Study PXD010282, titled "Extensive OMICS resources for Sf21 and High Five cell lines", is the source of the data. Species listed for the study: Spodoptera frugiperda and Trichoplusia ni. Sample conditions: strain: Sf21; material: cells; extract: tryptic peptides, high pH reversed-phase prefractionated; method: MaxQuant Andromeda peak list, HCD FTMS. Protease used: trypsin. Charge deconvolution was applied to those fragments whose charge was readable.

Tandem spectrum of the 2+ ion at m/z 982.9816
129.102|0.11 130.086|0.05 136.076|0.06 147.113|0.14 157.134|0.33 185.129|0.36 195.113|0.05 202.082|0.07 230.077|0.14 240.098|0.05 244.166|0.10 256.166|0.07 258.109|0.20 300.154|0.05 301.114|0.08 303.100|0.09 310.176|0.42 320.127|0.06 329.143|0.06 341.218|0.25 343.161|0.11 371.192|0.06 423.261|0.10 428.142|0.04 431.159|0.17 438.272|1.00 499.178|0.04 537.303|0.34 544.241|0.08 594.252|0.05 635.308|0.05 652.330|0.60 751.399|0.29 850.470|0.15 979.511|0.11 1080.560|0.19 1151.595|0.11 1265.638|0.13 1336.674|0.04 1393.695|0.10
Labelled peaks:
- y1-H2O, 129.102
- y1-NH3, 130.086
- imm(Y), 136.076
- y1, 147.113
- a2, 157.134
- b2, 185.129
- internal NS, 202.082
- internal DN, 230.077
- b3, 256.166
- internal LAD, 300.154
- internal ADN, 301.114
- y2, 310.176
- internal N[+0.9840]NI, 343.161
- b4, 371.192
- y3, 423.261
- y4, 537.303
- y5-NH3, 635.308
- y5, 652.330
- y6, 751.399
- y7, 850.470
- y8, 979.511
- y9, 1080.560
- y10, 1151.595
- y11, 1265.638
- y12, 1336.674
- y13, 1393.695
Leading candidate: ALADNSGANATEVVN[+0.9840]NIYK
Confidence: probable
Modifications: deamidation on N15
Theoretical neutral mass: 1963.9487 Da
Intensity explained: 66%
Backbone bonds with an ion: 16 of 18
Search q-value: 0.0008
From protein: T-complex protein 1 subunit theta (LOC118276309, A0A2H1VHH7)
Neutral mass: 1963.949 Da
Stretches of unproven order: A1-L2, N5-S6